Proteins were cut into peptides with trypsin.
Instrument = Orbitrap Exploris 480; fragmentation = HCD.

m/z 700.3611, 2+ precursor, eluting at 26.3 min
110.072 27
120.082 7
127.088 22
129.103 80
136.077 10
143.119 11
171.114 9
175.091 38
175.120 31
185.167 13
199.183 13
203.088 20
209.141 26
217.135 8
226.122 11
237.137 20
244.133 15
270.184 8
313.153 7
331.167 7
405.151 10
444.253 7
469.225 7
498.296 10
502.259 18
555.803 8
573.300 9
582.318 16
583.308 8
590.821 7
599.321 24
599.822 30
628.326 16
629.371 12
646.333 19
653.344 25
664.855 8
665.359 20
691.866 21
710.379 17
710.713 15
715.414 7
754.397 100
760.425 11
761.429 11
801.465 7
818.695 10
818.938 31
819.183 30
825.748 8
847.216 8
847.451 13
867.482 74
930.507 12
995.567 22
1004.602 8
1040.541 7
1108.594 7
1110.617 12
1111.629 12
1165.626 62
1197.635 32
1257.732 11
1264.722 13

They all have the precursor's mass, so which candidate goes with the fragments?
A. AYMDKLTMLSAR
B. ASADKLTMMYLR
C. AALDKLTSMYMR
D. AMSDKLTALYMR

Answer: D

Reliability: 99%
Peak annotations: immonium Y = 136.08, a2 = 175.09, y1 = 175.12, b2 = 203.09, b4 = 405.15, y3 = 469.23, y8 2+ = 498.30, y9 2+ = 555.80, y4 = 582.32, y10-NH3 2+ = 590.82, y10 2+ = 599.32, y10 2+ isotope = 599.82, b6-H2O = 628.33, b6 = 646.33, y5 = 653.34, y11 2+ = 664.86, y6 = 754.40, y7 = 867.48, y8 = 995.57, y9 = 1110.62, y9 isotope = 1111.63, y10 = 1197.64